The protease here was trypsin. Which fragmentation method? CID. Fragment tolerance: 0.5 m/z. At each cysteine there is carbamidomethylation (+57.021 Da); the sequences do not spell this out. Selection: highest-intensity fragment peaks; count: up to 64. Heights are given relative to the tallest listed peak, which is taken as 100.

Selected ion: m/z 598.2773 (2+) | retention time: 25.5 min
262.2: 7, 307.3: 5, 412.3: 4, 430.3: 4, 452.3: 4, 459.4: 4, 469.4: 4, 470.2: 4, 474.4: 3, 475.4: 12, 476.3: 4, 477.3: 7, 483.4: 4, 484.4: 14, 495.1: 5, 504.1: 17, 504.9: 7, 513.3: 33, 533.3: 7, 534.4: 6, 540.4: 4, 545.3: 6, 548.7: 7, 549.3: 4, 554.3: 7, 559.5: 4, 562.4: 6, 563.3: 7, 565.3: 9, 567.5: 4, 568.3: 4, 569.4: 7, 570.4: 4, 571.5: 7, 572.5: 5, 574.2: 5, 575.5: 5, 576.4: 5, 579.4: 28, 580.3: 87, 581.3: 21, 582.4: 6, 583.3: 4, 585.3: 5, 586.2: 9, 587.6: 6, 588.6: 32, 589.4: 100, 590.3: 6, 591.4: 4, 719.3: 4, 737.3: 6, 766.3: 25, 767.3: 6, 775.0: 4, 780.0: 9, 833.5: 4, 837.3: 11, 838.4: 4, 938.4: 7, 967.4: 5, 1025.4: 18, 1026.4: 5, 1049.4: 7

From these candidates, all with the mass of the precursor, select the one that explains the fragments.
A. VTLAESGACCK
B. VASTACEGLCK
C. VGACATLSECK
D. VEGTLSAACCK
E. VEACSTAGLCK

Option B, VASTACEGLCK.

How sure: confident
Peak assignments:
- prec-H2O^2, 589.4
- y9^2, 513.3
- y6, 766.3
- y9, 1025.4
- y9-H2O^2, 504.1
- y7, 837.3
- b10, 1049.4
- y8, 938.4
- y4, 477.3
- y6+i, 767.3
- y2, 307.3
- y9+i, 1026.4
- b5, 430.3
- b7, 719.3
- y7+i, 838.4